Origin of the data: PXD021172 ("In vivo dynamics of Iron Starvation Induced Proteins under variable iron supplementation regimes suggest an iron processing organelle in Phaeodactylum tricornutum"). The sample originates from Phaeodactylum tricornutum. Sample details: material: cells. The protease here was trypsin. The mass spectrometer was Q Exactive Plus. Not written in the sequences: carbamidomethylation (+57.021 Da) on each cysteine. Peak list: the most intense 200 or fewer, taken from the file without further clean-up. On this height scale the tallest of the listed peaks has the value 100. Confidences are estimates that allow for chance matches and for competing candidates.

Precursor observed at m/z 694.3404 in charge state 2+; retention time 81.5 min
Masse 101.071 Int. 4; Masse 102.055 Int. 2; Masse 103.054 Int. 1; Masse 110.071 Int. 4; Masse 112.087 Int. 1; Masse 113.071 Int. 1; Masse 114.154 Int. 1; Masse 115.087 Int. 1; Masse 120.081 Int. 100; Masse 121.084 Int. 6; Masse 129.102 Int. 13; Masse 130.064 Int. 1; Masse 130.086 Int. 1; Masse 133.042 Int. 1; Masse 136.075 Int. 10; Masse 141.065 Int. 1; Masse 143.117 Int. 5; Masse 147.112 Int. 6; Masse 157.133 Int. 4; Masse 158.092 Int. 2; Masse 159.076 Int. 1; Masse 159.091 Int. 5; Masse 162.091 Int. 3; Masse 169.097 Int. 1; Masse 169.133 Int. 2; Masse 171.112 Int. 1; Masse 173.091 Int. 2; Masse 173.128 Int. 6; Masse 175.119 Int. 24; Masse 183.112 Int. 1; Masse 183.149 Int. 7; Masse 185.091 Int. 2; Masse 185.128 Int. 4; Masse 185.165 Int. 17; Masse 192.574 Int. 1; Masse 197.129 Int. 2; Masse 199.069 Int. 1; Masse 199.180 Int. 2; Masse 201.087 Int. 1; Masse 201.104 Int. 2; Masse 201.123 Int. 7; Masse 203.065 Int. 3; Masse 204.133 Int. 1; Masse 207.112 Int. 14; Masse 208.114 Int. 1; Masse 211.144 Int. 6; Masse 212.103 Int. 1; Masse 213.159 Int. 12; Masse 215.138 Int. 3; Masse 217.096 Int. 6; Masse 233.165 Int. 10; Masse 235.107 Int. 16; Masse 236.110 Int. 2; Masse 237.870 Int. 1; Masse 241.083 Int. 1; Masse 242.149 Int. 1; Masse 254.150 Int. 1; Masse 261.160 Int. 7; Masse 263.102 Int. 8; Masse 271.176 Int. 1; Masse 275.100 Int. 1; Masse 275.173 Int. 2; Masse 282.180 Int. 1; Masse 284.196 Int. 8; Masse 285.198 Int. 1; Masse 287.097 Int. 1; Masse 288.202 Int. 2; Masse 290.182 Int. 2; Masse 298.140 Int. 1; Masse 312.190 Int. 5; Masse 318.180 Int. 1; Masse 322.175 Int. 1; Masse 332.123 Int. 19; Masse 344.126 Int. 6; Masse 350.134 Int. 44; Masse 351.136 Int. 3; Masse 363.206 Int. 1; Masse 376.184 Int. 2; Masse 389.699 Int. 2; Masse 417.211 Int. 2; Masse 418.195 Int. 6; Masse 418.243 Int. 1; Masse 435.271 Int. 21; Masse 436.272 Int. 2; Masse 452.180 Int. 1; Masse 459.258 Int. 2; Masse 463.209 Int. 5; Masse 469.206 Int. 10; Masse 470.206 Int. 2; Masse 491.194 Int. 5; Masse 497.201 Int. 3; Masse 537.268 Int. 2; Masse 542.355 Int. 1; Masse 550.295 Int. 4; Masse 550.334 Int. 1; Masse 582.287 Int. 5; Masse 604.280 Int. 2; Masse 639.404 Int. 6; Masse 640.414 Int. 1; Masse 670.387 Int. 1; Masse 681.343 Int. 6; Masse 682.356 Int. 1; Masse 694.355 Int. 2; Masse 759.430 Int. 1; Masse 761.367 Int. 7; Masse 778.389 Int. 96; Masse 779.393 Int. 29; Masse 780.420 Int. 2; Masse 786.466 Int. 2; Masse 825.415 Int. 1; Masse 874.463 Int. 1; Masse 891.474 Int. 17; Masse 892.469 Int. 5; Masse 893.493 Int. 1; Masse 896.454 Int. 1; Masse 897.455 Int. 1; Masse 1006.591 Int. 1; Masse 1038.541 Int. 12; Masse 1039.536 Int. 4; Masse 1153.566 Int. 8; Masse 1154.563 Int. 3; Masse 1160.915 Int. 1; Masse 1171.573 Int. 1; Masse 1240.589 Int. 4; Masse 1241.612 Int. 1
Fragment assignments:
112.087  imm R-17
120.081  imm F
121.084  imm F isotope
158.092  y1-17
175.119  y1
183.149  LP-28 internal
203.065  SD internal
207.112  a2
208.114  a2 isotope
211.144  LP internal
217.096  b2-18
233.165  FL-28 internal
235.107  b2
236.110  b2 isotope
261.160  FL internal
263.102  DF internal
271.176  y2-17
288.202  y2
332.123  b3-18
344.126  PMD internal
350.134  b3
351.136  b3 isotope
376.184  DFL internal
389.699  y6^2+
418.243  y3-17
435.271  y3
436.272  y3 isotope
469.206  a4
470.206  a4 isotope
491.194  PMDF internal
497.201  b4
550.295  y4
604.280  PMDFL internal
681.343  y5
761.367  y6-17
778.389  y6
779.393  y6 isotope
891.474  y7
892.469  y7 isotope
1038.541  y8
1039.536  y8 isotope
1153.566  y9
1154.563  y9 isotope
1240.589  y10
Sequence: FSDFLPMDFLR, probability 99%
Mods: none; Formula: C66H94N14O17S; Mass error: +1.5 ppm; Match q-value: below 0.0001; Protein's organism: Phaeodactylum tricornutum; Order taken from the database: none